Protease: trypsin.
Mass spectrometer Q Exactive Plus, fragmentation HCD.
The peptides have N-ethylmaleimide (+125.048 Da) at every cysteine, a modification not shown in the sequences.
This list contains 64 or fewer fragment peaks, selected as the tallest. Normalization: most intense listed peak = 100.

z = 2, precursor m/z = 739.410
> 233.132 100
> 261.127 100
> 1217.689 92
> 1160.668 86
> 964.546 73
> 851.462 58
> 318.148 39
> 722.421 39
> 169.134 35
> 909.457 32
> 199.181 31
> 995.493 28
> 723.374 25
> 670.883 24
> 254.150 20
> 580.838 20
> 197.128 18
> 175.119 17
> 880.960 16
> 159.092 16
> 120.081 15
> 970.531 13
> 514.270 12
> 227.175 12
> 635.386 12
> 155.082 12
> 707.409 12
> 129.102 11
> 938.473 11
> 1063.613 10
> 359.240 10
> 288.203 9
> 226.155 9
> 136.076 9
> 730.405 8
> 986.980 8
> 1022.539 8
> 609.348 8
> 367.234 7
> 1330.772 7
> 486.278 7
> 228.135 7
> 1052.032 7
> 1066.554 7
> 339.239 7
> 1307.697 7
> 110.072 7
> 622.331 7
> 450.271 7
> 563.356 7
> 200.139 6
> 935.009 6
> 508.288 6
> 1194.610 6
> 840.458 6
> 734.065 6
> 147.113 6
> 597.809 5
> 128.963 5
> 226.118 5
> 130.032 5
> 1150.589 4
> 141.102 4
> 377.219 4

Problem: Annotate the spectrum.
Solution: {"y1": 175.119, "y2": 288.203, "y3": 359.240, "y5": 635.386, "y6": 722.421, "y7": 851.462, "y8": 964.546, "y9": 1063.613, "y10": 1160.668, "y10^2": 580.838, "y11": 1217.689, "y11^2": 609.348, "y12": 1330.772, "b2": 261.127, "b3": 318.148, "b5": 514.270, "b2-CH4SO": 197.128, "b3-CH4SO": 254.150, "b5-CH4SO": 450.271, "b6-CH4SO": 563.356, "a2": 233.132, "a5": 486.278, "precursor-CH4SO^2": 707.409, "precursor-H2O^2": 730.405, "int GP": 155.082, "int LGPV": 367.234, "imm. Y": 136.076}

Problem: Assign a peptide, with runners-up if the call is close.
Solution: M[Oxidation]LGPVLESYLALR, 99%

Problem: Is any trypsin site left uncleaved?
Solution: Zero.

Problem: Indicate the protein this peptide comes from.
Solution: Protein purity of essence (poe, Q9VLT5), residues 4388 to 4400.